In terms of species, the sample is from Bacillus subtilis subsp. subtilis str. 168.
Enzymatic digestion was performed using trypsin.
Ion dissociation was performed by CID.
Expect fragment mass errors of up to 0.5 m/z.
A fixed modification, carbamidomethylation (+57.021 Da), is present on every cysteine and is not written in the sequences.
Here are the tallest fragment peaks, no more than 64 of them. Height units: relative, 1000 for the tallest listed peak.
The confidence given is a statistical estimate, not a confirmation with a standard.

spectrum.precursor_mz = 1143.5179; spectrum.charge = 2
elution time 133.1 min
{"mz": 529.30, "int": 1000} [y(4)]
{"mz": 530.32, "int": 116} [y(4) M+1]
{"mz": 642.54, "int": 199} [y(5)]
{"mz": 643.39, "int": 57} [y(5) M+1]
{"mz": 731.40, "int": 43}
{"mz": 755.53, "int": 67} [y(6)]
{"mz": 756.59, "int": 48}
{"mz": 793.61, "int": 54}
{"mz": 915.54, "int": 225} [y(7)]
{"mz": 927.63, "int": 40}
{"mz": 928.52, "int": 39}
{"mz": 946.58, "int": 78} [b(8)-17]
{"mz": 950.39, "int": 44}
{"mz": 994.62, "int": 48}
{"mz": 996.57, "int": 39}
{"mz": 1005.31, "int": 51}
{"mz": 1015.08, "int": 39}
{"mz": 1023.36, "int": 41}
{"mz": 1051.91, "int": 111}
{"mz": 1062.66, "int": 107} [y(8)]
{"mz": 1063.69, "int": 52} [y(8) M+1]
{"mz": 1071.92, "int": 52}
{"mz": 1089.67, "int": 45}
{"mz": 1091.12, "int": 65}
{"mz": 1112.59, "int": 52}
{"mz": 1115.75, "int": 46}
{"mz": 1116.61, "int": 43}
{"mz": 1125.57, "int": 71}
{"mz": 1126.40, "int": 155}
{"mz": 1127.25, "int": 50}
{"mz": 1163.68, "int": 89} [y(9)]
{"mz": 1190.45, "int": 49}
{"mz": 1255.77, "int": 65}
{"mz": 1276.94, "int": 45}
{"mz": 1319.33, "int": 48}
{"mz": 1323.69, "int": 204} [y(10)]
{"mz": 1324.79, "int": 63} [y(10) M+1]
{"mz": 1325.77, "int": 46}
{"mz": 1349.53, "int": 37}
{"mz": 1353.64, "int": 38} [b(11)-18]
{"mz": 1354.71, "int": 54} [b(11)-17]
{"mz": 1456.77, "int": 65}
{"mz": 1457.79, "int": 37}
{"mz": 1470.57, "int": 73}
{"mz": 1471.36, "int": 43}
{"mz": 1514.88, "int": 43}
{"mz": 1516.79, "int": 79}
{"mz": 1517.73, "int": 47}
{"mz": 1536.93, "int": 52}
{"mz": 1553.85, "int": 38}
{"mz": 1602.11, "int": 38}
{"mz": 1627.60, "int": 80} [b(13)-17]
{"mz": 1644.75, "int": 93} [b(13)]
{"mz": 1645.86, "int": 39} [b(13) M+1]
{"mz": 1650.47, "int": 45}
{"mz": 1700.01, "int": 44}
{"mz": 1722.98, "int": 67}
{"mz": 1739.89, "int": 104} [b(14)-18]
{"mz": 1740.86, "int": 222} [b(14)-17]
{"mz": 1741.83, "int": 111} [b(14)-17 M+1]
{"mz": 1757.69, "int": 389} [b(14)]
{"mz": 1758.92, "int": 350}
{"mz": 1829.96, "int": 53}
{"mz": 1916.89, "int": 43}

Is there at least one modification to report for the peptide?
None to report.

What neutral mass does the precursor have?
M = (m/z − 1.00728) × 2 = 2285.021 Da.

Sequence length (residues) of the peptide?
18 amino acid residues.

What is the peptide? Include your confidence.
1) IQEGCNNFCTFCIIPWAR | near certain, 99%

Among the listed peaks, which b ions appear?
b13 and b14.

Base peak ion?
m/z 529.30: y(4), the last 4 residues (PWAR), charge 1+.

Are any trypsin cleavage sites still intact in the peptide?
There are none.

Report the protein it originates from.
Threonylcarbamoyladenosine tRNA methylthiotransferase MtaB (mtaB, P54462), residues 149 to 166.